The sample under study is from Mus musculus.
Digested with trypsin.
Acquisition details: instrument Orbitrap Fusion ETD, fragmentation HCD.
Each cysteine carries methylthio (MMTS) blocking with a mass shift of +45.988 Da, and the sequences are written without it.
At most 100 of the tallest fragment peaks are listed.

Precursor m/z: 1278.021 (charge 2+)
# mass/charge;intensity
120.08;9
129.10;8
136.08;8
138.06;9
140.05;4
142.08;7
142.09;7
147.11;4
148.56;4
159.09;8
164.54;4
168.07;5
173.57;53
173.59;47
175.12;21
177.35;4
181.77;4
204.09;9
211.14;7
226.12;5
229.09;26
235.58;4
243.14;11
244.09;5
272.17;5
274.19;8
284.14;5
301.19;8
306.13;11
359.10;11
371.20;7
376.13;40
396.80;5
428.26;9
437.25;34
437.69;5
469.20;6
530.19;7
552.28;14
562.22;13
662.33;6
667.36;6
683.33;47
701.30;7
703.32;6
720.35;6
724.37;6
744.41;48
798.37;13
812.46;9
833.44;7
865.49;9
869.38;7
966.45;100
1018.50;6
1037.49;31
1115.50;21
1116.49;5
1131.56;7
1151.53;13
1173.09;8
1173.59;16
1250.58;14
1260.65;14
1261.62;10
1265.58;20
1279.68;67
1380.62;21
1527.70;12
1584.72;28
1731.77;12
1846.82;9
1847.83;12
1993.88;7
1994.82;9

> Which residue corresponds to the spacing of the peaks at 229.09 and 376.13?
The distance between the peaks is 147.04, which fits the residue mass of methionine (M) with oxidation, 147.04.

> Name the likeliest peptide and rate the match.
NNM(ox)WFDFGFDNNAPADMDYVR
Confidence in the match: 0.99

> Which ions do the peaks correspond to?
120.08 imm F, 136.08 imm Y, 159.09 imm W, 175.12 y1, 229.09 b2, 274.19 y2, 359.10 b3-NH3, 376.13 b3, 437.25 y3, 530.19 internal PADMD, 552.28 y4, 562.22 b4, 683.33 y5, 798.37 y6, 869.38 y7, 966.45 y8, 1037.49 y9, 1151.53 y10, 1265.58 y11, 1380.62 y12, 1731.77 y15, 1846.82 y16, 1847.83 y16 iso1, 1993.88 y17

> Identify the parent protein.
Galactose-3-O-sulfotransferase 2 (Gal3st2, Q6XQH0), residues 188 to 208; it is shared, with other genes numbering 2.

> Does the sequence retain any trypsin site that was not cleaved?
It has none.